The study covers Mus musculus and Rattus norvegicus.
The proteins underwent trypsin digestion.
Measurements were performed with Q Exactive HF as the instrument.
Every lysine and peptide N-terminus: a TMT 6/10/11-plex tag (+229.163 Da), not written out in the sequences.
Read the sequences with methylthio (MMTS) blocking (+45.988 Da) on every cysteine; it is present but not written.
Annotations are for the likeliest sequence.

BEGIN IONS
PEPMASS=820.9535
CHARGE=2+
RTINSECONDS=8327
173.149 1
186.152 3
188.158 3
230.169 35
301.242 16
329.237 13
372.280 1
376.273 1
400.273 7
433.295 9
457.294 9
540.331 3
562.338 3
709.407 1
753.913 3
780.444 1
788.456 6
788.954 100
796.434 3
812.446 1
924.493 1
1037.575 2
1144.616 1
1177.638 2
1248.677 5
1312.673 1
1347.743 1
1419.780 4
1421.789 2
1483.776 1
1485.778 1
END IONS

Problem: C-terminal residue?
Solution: That is lysine (K).

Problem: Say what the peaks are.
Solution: 376.273 (y(1)) | 433.295 (y(2)) | 562.338 (y(3)) | 709.407 (y(4)) | 796.434 (y(5)) | 924.493 (y(6)) | 1037.575 (y(7)) | 1312.673 (y(10)) | 329.237 (b(1)) | 400.273 (b(2)) | 457.294 (b(3)) | 1177.638 (y(9)-CH4SO) | 1248.677 (y(10)-CH4SO) | 540.331 (b(4)-CH4SO) | 1144.616 (b(9)-CH4SO) | 301.242 (a(1)) | 372.280 (a(2)) | 788.954 (p-CH4SO++) | 812.446 (p-NH3++) | 230.169 (whole tag)

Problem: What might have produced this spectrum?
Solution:
  VAGM(+15.99)LQSFEGK, 0.99